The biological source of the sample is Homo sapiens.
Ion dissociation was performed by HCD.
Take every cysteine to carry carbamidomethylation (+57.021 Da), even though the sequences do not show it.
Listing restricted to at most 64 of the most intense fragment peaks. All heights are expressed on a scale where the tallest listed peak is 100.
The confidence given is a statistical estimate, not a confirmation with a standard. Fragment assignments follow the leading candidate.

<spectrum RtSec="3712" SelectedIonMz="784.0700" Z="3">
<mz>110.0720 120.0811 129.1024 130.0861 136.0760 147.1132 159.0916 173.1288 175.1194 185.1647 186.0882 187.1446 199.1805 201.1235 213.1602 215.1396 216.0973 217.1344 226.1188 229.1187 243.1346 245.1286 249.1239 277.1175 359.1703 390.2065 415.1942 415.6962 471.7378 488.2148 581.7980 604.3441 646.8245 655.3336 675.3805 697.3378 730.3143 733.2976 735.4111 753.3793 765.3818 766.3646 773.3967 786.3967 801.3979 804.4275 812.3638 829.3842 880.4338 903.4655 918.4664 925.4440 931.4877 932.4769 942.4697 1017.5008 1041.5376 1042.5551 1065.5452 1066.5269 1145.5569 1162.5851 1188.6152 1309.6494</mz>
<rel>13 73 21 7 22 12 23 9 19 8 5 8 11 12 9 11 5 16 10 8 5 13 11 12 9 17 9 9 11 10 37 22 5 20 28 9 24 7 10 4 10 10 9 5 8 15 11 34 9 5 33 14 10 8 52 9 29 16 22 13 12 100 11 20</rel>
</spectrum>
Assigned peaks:
mz,ion
120.0811,imm F
175.1194,y1
185.1647,int VL-28
187.1446,int TL-28
213.1602,int VL
215.1396,int TL
216.0973,int GAS
226.1188,int PQ
245.1286,y2-17
359.1703,int PFN
390.2065,y4
488.2148,int PFNE
581.7980,y11(2+)
604.3441,y6
646.8245,y12-17(2+)
655.3336,y12(2+)
675.3805,y7
730.3143,b7
804.4275,y8
812.3638,b8-17
829.3842,b8
918.4664,y9
925.4440,b9-17
942.4697,b9
1041.5376,b10
1065.5452,y10
1145.5569,y11-17
1162.5851,y11
1188.6152,b11
1309.6494,y12
Top candidate: DPQAGNFVLVFPFNEATLGASR - almost certain
Modifications: none
Monoisotopic mass: 2349.1753 Da
Explained intensity: 66%
From protein: Probable tubulin polyglutamylase TTLL2 (TTLL2, Q9BWV7)
Protein positions: 550-571
Organism: Homo sapiens